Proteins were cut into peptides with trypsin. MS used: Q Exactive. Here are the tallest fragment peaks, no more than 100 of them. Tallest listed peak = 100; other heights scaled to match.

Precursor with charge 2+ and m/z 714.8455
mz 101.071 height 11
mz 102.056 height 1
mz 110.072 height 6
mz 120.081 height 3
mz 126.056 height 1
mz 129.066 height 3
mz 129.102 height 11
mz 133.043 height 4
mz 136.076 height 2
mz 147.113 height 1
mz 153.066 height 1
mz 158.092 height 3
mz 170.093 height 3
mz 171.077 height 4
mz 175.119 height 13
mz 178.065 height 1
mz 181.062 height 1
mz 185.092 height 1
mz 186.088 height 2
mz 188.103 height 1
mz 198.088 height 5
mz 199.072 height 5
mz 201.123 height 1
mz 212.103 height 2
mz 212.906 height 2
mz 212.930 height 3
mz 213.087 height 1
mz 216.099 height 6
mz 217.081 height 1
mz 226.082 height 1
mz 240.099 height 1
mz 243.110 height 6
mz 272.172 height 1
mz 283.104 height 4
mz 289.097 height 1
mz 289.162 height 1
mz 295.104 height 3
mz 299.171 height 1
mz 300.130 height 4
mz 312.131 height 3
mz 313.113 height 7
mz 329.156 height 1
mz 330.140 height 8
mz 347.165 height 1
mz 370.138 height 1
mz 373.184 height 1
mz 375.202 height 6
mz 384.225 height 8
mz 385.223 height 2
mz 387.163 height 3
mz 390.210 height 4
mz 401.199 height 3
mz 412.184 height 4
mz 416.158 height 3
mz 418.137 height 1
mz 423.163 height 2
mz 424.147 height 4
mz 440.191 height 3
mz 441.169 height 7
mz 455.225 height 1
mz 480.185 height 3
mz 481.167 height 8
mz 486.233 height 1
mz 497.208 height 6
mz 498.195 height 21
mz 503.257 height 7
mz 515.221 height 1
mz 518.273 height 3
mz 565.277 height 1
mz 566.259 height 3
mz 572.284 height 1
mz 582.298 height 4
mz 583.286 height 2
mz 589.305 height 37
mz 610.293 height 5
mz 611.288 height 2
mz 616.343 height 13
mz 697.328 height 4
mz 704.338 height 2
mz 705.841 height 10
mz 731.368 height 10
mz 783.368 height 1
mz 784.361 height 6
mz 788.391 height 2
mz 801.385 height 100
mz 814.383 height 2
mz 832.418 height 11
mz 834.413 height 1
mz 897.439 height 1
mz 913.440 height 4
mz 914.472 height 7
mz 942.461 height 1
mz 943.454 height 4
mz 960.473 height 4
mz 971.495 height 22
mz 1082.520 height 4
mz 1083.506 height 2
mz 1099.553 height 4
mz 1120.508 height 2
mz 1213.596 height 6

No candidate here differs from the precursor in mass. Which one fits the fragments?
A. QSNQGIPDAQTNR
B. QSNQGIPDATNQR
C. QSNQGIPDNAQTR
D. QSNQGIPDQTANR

Choose A, QSNQGIPDAQTNR.

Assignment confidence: confident
Marked peaks: 101.071 (a1); 158.092 (y1-NH3); 175.119 (y1); 185.092 (int. PD-CO); 186.088 (int. QG); 188.103 (a2); 198.088 (b2-H2O); 199.072 (b2-NH3); 213.087 (int. PD); 216.099 (b2); 243.110 (int. NQ); 289.162 (y2); 299.171 (int. QGI); 300.130 (int. NQG); 312.131 (b3-H2O); 313.113 (b3-NH3); 330.140 (b3); 373.184 (y3-NH3); 387.163 (int. SNQG); 390.210 (y3); 401.199 (y7 2+); 412.184 (int. PDAQ); 440.191 (b4-H2O); 441.169 (b4-NH3); 497.208 (b5-H2O); 498.195 (b5-NH3); 515.221 (b5); 518.273 (y4); 572.284 (y5-NH3); 589.305 (y5); 610.293 (b6-H2O); 611.288 (b6-NH3); 704.338 (y6); 705.841 (prec-H2O 2+); 783.368 (y7-H2O); 784.361 (y7-NH3); 801.385 (y7); 897.439 (y8-NH3); 914.472 (y8); 971.495 (y9); 1082.520 (y10-NH3); 1099.553 (y10); 1213.596 (y11)